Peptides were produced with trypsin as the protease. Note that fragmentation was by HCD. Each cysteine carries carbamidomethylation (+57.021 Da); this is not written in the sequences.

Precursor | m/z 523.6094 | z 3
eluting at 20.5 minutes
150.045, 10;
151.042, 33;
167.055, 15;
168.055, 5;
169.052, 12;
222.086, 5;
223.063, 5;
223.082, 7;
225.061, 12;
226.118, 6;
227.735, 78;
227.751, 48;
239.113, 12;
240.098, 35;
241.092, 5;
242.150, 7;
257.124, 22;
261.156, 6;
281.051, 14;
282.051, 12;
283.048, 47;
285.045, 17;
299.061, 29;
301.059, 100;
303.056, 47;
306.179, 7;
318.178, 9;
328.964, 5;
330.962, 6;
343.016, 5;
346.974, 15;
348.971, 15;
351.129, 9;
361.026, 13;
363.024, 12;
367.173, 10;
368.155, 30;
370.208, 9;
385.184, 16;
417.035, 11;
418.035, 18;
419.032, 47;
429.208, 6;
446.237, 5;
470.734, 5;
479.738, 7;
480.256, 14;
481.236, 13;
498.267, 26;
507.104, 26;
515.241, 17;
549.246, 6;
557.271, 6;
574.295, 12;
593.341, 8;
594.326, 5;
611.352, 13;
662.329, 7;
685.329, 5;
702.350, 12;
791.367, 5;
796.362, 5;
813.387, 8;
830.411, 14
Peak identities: 239.113 (b2-H2O), 240.098 (b2-NH3), 257.124 (b2), 261.156 (y2), 318.178 (y3), 367.173 (b3-H2O), 368.155 (b3-NH3), 370.208 (int(QQL)), 385.184 (b3), 429.208 (y4-NH3), 446.237 (y4), 479.738 (y8(2+)), 480.256 (b4-H2O), 481.236 (b4-NH3), 498.267 (b4), 557.271 (y5-NH3), 574.295 (y5), 593.341 (b5-H2O), 594.326 (b5-NH3), 611.352 (b5), 685.329 (y6-NH3), 702.350 (y6), 813.387 (y7-NH3), 830.411 (y7)
Hits: {"QQQLLQQQQQGNK": 0.99}
PTMs: none; Calculated mass: 1567.8067 Da; Precursor error: -0.2 ppm; Explained intensity: 29%; Backbone bonds with an ion: 10 of 12; Precursor neutral mass: 1567.806 Da; Order taken from the database: N12-K13